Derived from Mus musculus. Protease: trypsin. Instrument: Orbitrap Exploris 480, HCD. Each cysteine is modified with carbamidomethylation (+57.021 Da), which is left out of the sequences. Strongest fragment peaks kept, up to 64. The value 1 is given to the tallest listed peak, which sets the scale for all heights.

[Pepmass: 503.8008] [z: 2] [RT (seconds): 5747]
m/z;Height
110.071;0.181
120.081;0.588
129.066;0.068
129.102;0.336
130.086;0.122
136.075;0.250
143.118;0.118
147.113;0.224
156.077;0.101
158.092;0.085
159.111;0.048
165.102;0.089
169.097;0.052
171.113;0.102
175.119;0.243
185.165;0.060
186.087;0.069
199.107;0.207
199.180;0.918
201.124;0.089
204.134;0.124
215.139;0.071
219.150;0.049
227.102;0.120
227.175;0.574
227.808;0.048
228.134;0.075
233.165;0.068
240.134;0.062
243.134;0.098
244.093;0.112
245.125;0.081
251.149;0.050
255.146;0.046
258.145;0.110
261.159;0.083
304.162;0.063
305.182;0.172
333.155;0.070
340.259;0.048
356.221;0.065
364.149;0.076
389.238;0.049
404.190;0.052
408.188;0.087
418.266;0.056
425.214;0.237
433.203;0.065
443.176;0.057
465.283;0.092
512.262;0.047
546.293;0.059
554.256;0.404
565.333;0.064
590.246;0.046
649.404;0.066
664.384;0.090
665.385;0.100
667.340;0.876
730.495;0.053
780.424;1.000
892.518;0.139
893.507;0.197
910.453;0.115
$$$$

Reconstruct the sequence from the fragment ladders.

With a charge of 2+, the precursor at m/z 503.8008 amounts to 1005.587 Da as a neutral molecule.

y series (read from the C-terminus; start 19.018, water plus a proton):
y1 175.119: +156.101 = R
y3 425.214: +250.095 = tentatively S + Y, order unknown
y4 554.256: +129.042 = E
y5 667.340: +113.084 = L/I
y6 780.424: +113.084 = L/I
y7 893.507: +113.083 = L/I
From: last y ion; to: whole peptide (MH+); difference: 113.09 = L/I

b ladder (N-terminus first), start = proton (1.007):
b2 227.175: +226.168 = perhaps L/I + L/I
b3 340.259: +113.084 = L/I

Result: LLLLE[250.095]R, incomplete where a mass is shown. L is written for L/I.

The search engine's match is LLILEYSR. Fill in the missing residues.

Gap 250.095 -> YS (250.095)
Peptide mass: 1005.586 Da (calculated).

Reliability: very strong, 99%
Fragment annotation:
136.075 imm(Y)
158.092 y1-NH3+
175.119 y1+
199.180 a2+
215.139 internal-LE-CO
227.175 b2+
243.134 internal-LE
245.125 y2-NH3+
340.259 b3+
356.221 internal-ILE
408.188 y3-NH3+
425.214 y3+
554.256 y4+
667.340 y5+
780.424 y6+
893.507 y7+